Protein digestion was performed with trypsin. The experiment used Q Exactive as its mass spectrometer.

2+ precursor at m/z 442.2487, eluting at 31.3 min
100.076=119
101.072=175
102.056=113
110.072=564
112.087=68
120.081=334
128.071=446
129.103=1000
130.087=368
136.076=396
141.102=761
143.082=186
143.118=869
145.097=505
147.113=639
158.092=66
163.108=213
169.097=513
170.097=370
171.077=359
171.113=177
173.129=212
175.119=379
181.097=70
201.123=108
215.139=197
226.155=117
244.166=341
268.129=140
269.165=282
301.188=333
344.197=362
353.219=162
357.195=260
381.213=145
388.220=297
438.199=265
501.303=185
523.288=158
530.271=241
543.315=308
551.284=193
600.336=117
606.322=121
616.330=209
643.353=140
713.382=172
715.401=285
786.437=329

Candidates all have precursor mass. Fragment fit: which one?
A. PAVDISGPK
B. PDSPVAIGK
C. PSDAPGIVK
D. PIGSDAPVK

PAVDISGPK, labeled A. b and y ion matches: 9 for A, 3 for B, 2 for C and 3 for D.

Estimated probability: 99%
Peak annotations: 147.113 is y1, 244.166 is y2, 301.188 is y3, 388.220 is y4, 501.303 is y5, 616.330 is y6, 715.401 is y7, 786.437 is y8, 169.097 is b2, 129.103 is y1-H2O, 130.087 is y1-NH3, 226.155 is y2-H2O, 141.102 is a2